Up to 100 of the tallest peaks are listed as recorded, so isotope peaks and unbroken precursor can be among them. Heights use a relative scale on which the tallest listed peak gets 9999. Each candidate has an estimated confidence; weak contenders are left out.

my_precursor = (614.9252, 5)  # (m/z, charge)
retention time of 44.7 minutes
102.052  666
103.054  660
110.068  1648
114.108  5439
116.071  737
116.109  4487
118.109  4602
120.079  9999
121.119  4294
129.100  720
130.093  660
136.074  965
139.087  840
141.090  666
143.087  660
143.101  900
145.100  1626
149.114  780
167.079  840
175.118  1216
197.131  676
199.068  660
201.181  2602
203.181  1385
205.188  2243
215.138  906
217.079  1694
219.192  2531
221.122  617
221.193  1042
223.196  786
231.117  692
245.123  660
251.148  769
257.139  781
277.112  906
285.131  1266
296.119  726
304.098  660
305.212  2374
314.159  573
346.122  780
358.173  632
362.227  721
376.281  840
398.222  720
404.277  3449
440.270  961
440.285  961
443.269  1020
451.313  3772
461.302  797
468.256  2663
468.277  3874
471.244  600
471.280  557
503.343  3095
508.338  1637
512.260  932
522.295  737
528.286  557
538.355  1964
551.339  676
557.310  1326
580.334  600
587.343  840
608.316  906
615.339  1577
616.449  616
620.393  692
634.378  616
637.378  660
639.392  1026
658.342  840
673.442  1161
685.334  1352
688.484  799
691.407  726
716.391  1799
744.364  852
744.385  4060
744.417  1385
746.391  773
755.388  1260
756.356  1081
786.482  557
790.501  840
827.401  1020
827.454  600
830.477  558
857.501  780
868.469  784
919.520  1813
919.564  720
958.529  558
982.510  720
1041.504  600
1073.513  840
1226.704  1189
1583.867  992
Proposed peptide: (itraq8)-YFEITDEPPYIHFLNTFTSK(itraq8)
Match confidence: highly likely
Modified residues: an iTRAQ 8-plex tag on the N-terminus and an iTRAQ 8-plex tag on K20 | Precursor mass error: -1.7 ppm | Bonds covered: 7 of 19 | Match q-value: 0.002 | Observed mass: 3069.590 Da
Ion assignments: {"110.068": "Imm-H", "114.108": "tag reporter", "116.109": "tag reporter", "118.109": "tag reporter", "121.119": "tag reporter", "136.074": "Imm-Y", "305.212": "whole tag", "346.122": "internal-TDE", "398.222": "internal-IHF", "440.285": "a1", "451.313": "y1", "468.277": "b1", "512.260": "internal-HFLN", "538.355": "y2", "587.343": "a2", "608.316": "internal-PPYIH", "639.392": "y3", "716.391": "a3", "744.385": "b3", "755.388": "internal-PPYIHF", "786.482": "y4", "958.529": "b5"}

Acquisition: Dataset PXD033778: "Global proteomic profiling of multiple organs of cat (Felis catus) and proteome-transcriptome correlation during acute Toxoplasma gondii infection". Taxonomy: Felis catus. Conditions of this sample: time: 7 days post-infection. Digestion of the proteins employed trypsin. Mass spectrometer used: TripleTOF 5600.